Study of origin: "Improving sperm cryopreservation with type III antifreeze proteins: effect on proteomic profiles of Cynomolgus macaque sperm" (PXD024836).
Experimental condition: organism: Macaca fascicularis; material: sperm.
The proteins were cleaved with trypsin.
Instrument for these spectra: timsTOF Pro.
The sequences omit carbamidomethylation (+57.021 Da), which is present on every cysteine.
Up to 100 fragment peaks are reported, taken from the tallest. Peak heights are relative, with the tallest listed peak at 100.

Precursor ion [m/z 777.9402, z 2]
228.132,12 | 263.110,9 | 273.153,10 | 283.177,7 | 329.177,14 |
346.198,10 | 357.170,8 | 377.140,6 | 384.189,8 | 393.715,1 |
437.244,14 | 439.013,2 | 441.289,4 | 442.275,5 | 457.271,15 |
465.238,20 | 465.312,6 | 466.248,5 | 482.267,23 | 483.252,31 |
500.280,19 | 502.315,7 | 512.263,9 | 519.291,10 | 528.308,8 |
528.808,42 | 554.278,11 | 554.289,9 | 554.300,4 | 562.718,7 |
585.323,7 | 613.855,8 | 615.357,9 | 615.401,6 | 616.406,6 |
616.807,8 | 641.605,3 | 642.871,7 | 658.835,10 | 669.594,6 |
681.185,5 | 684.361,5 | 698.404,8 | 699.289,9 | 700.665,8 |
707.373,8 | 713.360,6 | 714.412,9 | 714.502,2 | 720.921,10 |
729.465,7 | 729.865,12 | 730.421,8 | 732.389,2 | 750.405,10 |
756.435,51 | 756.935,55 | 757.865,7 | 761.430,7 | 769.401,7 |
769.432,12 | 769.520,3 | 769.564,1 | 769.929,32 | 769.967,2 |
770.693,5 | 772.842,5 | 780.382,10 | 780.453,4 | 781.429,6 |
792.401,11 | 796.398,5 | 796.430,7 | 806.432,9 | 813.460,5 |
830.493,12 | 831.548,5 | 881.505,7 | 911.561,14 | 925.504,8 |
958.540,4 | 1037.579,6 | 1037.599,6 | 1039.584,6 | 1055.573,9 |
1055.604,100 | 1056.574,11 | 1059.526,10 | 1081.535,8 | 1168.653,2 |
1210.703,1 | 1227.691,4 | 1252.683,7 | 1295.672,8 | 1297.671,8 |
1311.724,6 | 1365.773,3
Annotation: [(502.32, "y4"), (615.40, "y5"), (729.47, "y6"), (830.49, "y7"), (958.54, "y8"), (1055.60, "y9"), (528.31, "y9^2"), (613.86, "y10^2"), (228.13, "b3"), (329.18, "b4"), (500.28, "b5"), (1295.67, "b12"), (813.46, "y7-NH3"), (1037.60, "y9-H2O"), (519.29, "y9-H2O^2"), (482.27, "b5-H2O"), (483.25, "b5-NH3"), (707.37, "b7-H2O"), (769.43, "prec-NH3^2"), (554.29, "int PQTNL")]
Sequence: AGVTK[Carbamyl]PQTNLLELK [0.90]
PTMs: carbamylation on K5
Precursor error: -7.6 ppm
Backbone bonds with an ion: 9 of 13
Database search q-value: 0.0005
Residues whose order the peaks leave open: A1-V3, L11-E12, L13-K14